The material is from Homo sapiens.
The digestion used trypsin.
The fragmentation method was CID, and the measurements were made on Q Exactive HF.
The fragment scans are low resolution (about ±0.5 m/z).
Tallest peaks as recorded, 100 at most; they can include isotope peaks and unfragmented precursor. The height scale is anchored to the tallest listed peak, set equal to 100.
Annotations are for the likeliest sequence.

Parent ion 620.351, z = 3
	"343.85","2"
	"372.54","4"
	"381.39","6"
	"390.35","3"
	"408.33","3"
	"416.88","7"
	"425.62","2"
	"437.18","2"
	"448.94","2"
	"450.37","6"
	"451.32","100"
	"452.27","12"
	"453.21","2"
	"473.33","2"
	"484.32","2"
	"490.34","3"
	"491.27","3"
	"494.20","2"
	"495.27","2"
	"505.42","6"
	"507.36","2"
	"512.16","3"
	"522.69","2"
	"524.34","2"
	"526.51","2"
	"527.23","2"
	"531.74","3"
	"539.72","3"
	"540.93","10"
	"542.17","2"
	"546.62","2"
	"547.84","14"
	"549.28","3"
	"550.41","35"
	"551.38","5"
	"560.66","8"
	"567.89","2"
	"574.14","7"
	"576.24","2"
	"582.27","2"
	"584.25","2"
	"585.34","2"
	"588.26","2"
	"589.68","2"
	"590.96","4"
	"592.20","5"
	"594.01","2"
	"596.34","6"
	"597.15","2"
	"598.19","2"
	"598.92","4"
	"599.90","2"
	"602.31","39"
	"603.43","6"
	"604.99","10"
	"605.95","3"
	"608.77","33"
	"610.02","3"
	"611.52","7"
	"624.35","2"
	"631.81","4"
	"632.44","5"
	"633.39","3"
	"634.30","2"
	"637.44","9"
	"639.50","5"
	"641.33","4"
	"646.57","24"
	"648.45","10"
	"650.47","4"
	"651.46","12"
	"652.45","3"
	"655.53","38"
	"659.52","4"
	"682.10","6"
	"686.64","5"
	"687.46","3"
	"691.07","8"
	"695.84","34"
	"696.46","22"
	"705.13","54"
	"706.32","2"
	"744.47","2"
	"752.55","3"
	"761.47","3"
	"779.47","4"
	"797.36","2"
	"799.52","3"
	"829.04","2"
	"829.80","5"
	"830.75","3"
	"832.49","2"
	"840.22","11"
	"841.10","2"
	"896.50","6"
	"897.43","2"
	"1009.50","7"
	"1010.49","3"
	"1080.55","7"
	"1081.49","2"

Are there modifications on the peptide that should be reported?
Yes, the peptide is modified: carbamidomethylation on C7 and a TMTpro tag on K14.

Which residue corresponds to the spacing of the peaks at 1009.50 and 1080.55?
The gap comes to 71.05. The residue that fits is alanine (A), residue mass 71.04.

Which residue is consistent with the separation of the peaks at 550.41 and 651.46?
The residue mass of threonine (T) is 101.05, which matches the gap of 101.05.

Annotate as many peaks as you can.
y1+ at 451.32; y1+ iso1 at 452.27; b10++ at 540.93; y2+ at 550.41; y2+ iso1 at 551.38; b11++ at 604.99; b6+ at 637.44; b12-H2O++ at 646.57; y3+ at 651.46; y3+ iso1 at 652.45; b12++ at 655.53; b13-H2O++ at 695.84; b13++ at 705.13; y4+ at 779.47; b8+ at 896.50; b8+ iso1 at 897.43; b9+ at 1009.50; b9+ iso1 at 1010.49; b10+ at 1080.55; b10+ iso1 at 1081.49

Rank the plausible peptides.
SLHDALC(cam)VLAQTVK(tmtpro)
Certainty: 99%

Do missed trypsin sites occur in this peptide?
None.

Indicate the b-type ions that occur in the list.
b6, b8, b9, b10, b11, b12 and b13.